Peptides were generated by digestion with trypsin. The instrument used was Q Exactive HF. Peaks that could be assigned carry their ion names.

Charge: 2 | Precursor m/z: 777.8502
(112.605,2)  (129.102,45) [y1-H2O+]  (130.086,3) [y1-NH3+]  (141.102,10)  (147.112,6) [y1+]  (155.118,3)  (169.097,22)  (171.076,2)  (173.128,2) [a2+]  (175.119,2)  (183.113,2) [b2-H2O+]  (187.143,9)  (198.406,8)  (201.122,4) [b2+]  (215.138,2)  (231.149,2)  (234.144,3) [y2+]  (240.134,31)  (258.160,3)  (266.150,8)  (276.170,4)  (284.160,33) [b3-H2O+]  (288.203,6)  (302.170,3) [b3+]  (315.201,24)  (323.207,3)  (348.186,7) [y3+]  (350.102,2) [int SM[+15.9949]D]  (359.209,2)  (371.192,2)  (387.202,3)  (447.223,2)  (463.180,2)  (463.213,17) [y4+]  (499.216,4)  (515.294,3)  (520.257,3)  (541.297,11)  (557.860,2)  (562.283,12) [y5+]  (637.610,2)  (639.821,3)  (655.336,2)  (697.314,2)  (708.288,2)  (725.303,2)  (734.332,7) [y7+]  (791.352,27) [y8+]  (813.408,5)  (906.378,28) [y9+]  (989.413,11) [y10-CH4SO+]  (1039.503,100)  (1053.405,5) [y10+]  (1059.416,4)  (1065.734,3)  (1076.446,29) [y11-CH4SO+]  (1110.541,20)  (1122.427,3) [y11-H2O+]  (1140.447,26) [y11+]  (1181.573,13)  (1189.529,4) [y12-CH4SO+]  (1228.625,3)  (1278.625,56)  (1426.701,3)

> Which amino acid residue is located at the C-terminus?
Residue: lysine (K).

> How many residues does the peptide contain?
A total of 15 residues.

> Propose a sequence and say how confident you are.
LSTLSM[+15.9949]DGGDVDNSK, 99%